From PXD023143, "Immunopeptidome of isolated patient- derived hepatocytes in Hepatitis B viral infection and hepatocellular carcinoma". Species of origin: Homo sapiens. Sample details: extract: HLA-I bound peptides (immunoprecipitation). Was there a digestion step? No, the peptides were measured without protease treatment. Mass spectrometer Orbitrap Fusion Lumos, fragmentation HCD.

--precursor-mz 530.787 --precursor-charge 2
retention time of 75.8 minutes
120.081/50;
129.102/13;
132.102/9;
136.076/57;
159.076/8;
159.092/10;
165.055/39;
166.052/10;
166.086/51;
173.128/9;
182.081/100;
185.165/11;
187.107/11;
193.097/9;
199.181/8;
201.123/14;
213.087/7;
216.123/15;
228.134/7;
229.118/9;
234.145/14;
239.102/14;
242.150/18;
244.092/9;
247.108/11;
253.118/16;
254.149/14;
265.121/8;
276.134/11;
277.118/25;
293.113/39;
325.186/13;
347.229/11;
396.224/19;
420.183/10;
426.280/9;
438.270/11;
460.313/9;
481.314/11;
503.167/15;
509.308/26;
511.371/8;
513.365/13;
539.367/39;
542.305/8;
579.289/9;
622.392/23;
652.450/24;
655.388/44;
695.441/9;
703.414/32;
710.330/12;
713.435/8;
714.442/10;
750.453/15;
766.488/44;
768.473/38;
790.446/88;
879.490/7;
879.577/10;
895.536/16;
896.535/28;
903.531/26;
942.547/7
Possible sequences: {"APVQILQEY": "confident, 99%"}
Elemental formula: C49H77N11O15 | Calculated monoisotopic mass: 1059.5601 Da | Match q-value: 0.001 | Observed mass: 1059.559 Da | Order not shown by the fragments: A1-Q4
Fragment ions: {"182.081": "y1", "136.076": "imm. Y", "293.113": "y2-H2O", "509.308": "b5", "622.392": "b6", "396.224": "b4", "750.453": "b7", "325.186": "int PVQ", "438.270": "int PVQI", "481.314": "a5", "879.490": "b8"}
Looks chimeric with: GTLSGWILSK (2+), giving b2 159.076, y2 234.145, y3 347.229, y4 460.313, y6 703.414, y7 790.446, y8 903.531